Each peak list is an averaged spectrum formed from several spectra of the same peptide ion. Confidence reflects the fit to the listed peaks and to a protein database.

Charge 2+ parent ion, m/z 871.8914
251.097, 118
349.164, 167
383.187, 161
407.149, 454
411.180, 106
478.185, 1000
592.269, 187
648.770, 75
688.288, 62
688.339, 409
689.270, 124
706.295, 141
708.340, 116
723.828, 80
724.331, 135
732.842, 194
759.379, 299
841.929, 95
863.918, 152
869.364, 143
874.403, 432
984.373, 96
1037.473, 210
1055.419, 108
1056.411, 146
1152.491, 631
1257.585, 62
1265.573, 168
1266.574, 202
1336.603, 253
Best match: DYQAIDYDAPIESDK
ID confidence: very strong, 99%
PTMs: none | Cleavages seen: 10 of 14 | Residues whose order the peaks leave open: D1-Y2, I5-D6, S13-K15
What each peak is: 251.097 (a2), 349.164 (y3), 407.149 (b3), 478.185 (b4), 688.288 (b6-H2O), 688.339 (y6), 689.270 (b6-NH3), 706.295 (b6), 723.828 (y13-H2O++), 724.331 (y13-NH3++), 732.842 (y13++), 759.379 (y7), 869.364 (b7), 874.403 (y8), 984.373 (b8), 1037.473 (y9), 1055.419 (b9), 1152.491 (b10), 1265.573 (b11), 1266.574 (b11 isotope), 1336.603 (y12)

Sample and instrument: Material from Zea mays was analysed. Fragmentation: CID.